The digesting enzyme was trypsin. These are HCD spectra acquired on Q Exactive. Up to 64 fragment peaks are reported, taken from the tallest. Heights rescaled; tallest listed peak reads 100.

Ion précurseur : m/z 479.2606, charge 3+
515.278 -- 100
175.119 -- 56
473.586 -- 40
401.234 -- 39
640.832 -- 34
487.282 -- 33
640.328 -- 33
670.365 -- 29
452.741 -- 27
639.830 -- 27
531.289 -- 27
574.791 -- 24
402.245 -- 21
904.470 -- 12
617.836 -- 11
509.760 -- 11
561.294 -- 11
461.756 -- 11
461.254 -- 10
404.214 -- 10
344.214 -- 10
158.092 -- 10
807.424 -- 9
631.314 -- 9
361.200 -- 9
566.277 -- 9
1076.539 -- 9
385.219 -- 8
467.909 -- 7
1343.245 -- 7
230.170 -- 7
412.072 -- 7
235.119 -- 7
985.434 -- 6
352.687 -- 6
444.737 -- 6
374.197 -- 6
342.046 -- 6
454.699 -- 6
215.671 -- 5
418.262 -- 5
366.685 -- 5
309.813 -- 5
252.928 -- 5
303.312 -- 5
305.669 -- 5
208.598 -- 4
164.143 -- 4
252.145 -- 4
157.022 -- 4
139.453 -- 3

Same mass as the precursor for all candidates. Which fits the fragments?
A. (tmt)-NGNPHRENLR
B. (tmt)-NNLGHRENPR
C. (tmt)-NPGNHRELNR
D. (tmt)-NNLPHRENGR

Option: A; peptide: (tmt)-NGNPHRENLR.

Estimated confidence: almost certain
Explained peaks: [(175.119, "y(1)"), (402.245, "y(3)"), (531.289, "y(4)"), (461.254, "y(7)^2"), (344.214, "b(1)"), (401.234, "b(2)"), (515.278, "b(3)"), (574.791, "b(8)^2"), (158.092, "y(1)-NH3"), (385.219, "y(3)-NH3"), (670.365, "y(5)-NH3"), (807.424, "y(6)-NH3"), (404.214, "y(6)-NH3^2"), (904.470, "y(7)-NH3"), (452.741, "y(7)-NH3^2"), (509.760, "y(8)-NH3^2"), (366.685, "b(5)-NH3^2"), (444.737, "b(6)-NH3^2"), (566.277, "b(8)-NH3^2"), (487.282, "a(3)"), (473.586, "p-NH3^3"), (235.119, "internal-PH"), (230.170, "intact tag"), (461.756, "y(7)^2 isotope")]